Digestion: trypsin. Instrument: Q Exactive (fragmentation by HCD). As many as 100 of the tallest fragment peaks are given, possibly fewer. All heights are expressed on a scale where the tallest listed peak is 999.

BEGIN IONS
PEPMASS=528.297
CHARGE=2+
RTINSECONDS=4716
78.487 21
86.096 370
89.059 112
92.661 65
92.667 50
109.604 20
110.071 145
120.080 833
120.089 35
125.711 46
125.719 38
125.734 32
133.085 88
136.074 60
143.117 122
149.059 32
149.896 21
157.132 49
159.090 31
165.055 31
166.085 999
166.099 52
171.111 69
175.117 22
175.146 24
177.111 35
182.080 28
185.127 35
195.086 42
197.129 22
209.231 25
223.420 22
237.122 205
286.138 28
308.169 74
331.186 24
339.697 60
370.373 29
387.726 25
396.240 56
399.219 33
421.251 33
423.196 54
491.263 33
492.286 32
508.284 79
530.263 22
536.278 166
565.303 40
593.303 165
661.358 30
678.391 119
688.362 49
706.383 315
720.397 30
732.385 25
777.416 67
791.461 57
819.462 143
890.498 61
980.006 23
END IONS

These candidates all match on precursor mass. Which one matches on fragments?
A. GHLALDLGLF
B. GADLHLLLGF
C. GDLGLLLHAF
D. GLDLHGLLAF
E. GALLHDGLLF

Answer: D
Matches (b and y ions) = 7 for A, 3 for B, 5 for C, 10 for D and 4 for E.

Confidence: very high
What each peak is: y1 +F = 166.09; y2 +A = 237.12; b2 +GL = 171.11; b3 +D = 286.14; b4 +L = 399.22; b5 +H = 536.28; b6 +G = 593.30; b7 +L = 706.38; b8 +L = 819.46; b9 +A = 890.50; a2 = 143.12; a5 = 508.28; a6 = 565.30; a7 = 678.39; int. LA-CO = 157.13; int. LA = 185.13; int. HG = 195.09; int. LHG = 308.17; int. LHGL = 421.25; int. DLHG = 423.20; imm L/I = 86.10; imm H = 110.07; imm F = 120.08